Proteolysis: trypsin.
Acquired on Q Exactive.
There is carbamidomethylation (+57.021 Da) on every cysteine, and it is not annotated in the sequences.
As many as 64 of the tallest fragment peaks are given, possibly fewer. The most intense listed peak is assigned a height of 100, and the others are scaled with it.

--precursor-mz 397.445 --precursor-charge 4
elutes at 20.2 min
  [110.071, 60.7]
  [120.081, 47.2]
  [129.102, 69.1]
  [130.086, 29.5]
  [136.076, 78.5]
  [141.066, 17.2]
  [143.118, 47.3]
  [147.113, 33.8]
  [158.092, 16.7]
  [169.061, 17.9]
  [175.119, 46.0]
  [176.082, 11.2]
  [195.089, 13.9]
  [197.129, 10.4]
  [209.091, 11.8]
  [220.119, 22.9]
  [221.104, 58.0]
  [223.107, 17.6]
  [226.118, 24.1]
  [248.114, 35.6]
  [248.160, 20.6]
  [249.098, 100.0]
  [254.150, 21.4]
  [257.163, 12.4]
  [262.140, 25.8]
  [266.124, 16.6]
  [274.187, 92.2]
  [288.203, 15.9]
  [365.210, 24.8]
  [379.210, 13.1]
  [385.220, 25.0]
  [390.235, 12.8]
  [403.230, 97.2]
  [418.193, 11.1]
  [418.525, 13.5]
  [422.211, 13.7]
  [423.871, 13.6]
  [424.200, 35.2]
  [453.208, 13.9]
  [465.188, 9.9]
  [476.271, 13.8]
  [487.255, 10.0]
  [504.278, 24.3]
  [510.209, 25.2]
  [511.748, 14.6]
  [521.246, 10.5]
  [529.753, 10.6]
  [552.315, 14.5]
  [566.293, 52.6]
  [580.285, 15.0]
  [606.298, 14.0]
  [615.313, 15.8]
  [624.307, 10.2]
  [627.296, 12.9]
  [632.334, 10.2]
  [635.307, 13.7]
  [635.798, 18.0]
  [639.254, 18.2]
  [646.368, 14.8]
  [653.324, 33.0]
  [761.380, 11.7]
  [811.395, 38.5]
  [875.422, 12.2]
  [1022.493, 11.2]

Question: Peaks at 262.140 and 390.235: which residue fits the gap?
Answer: The step is 128.095; lysine (K) has residue mass 128.095 and matches it.

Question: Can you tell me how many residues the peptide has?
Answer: 13 residues in total.

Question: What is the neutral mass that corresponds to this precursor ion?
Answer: 1585.751 Da, where the mass equals 4 times (m/z − 1.00728).

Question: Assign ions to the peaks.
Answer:
147.113	y1
262.140	y2
390.235	y3
504.278	y4
632.334	y5
761.380	y6
875.422	y7
1022.493	y8
511.748	y8²⁺
580.285	y9²⁺
129.102	y1-H2O
130.086	y1-NH3
487.255	y4-NH3
615.313	y5-NH3
635.307	y10-H2O²⁺
635.798	y10-NH3²⁺
169.061	b2-H2O
379.210	internal IQH
110.071	imm(H)
120.081	imm(F)

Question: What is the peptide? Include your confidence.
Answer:
* EGIQHFNEQNKDK (confidence 0.99)

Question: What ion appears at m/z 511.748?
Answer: The ion y8²⁺ gives the peak at m/z 511.748; it corresponds to the last 8 residues (FNEQNKDK), charge 2+.

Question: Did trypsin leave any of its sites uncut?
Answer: It contains 1, located after K11.

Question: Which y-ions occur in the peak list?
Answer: y1, y2, y3, y4, y5, y6, y7, y8 and y9.